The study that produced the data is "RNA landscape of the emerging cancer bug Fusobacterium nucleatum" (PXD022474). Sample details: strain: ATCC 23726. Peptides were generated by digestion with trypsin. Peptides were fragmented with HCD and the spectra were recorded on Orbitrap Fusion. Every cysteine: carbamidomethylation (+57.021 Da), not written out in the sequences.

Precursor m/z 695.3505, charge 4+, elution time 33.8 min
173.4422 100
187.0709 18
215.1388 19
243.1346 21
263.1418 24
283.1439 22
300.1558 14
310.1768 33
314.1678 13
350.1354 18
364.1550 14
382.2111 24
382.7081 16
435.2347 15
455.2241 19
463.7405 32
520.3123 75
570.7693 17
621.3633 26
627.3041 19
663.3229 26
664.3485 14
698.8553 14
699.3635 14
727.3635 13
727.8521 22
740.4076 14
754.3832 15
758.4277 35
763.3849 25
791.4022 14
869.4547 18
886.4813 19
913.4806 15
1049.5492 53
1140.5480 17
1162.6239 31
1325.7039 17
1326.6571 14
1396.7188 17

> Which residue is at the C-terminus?
Residue: lysine (K).

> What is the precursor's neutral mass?
By the relation M = (m/z − 1.00728) × 4, M is 2777.373 Da.

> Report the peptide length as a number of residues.
23 residues.

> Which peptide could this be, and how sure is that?
GDKKSQFYGEIEAYLYQHTPLYK
Certainty: near certain
Runners-up: none found

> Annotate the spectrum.
y4: 520.3123
y8: 1049.5492
y6: 758.4277
y2: 310.1768
y9: 1162.6239
y16³⁺: 663.3229
y5: 621.3633
y12²⁺: 763.3849
b3-H2O: 283.1439
internal EI: 243.1346
internal EI-CO: 215.1388
y7: 886.4813
b11²⁺: 627.3041
internal GE: 187.0709
y21³⁺: 869.4547
internal YGE: 350.1354
b10²⁺: 570.7693
y10: 1325.7039
y11: 1396.7188
b10: 1140.5480
y12-H2O²⁺: 754.3832
y7-NH3²⁺: 435.2347
y11²⁺+i: 699.3635
y11²⁺: 698.8553
b7: 791.4022
y6-H2O: 740.4076
internal GEI: 300.1558
b13²⁺: 727.3635

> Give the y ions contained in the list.
y2, y4, y5, y6, y7, y8, y9, y10, y11, y12, y16 and y21.

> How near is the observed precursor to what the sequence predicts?
A theoretical m/z of 695.3498 puts the error at +1.0 ppm.